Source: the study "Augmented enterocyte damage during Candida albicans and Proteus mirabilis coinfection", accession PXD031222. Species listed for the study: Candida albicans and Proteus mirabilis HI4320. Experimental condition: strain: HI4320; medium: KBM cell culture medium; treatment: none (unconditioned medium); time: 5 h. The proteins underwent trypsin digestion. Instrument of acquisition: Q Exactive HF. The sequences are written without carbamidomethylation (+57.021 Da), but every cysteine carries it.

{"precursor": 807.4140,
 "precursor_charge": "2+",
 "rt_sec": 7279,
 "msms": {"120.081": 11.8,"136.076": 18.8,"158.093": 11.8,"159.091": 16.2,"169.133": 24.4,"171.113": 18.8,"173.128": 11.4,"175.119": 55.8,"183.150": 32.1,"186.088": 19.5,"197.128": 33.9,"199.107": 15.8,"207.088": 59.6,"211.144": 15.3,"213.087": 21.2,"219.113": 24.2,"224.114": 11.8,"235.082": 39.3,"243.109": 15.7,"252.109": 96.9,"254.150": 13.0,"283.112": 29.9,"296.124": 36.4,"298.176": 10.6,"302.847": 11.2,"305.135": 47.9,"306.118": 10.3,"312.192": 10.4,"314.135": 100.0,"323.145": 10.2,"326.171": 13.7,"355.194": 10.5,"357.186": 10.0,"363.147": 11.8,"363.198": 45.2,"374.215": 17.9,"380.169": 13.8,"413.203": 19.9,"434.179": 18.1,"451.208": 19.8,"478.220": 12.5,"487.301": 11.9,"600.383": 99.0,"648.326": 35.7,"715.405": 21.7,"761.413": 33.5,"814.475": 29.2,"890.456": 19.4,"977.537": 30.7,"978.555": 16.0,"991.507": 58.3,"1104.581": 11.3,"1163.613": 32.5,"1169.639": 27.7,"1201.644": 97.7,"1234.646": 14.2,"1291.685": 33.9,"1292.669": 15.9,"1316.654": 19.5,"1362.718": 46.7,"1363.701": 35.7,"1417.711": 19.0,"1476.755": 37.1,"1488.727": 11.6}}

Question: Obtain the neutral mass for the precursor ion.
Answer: M = (m/z − 1.00728) × 2 = 1612.813 Da.

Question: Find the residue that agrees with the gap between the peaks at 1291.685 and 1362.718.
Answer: Peak-to-peak difference 71.033; matches alanine (A), residue mass 71.037.

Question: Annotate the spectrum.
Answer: 175.119 y1+ +R | 374.215 y3+ +AQ | 487.301 y4+ +L | 600.383 y5+ +L | 715.405 y6+ +D | 814.475 y7+ +V | 977.537 y8+ +Y | 1163.613 y9+ +W | 1234.646 y10+ +A | 1291.685 y11+ +G | 1362.718 y12+ +A | 1476.755 y13+ +N | 252.109 b2+ +HN | 323.145 b3+ +A | 380.169 b4+ +G | 451.208 b5+ +A | 158.093 y1-NH3+ | 357.186 y3-NH3+ | 235.082 b2-NH3+ | 305.135 b3-H2O+ | 306.118 b3-NH3+ | 363.147 b4-NH3+ | 434.179 b5-NH3+ | 224.114 a2+ | 186.088 internal NA | 243.109 internal NAG | 136.076 immonium Y | 159.091 immonium W

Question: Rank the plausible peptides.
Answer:
1. HNAGAWYVDLLAQR 99%

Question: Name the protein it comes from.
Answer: Peptidyl-tRNA hydrolase (pth, B4EVR1, Proteus mirabilis), residues 22 to 35.

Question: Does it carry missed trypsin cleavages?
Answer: Missed sites: 0.

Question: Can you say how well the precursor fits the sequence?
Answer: Referenced to the computed m/z of 807.4128, the error is +1.5 ppm.